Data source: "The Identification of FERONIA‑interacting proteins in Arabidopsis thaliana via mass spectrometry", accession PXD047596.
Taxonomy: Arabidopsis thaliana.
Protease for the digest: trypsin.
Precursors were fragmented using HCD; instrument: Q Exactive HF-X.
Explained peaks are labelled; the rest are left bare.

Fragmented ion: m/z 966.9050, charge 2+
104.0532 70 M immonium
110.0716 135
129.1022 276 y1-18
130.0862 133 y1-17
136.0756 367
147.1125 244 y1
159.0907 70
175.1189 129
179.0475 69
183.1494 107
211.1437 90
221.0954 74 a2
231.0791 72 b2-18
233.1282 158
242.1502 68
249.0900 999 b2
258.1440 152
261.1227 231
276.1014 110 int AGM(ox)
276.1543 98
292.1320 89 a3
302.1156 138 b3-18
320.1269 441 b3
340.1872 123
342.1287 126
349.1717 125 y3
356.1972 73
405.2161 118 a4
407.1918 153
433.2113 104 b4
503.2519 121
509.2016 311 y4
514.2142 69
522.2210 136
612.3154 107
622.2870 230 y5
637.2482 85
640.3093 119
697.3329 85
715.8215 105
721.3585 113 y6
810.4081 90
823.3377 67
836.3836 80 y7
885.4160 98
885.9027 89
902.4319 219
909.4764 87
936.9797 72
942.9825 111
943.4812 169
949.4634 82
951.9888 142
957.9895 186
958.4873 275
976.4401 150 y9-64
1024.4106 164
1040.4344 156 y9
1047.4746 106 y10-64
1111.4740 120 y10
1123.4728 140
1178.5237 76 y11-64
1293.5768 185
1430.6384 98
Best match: M(ox)TAIEEMAGM(ox)DVLC(cam)SDK
How sure: 0.99
Molecular formula: C76H129N19O31S4
Calculated monoisotopic mass: 1931.7985 Da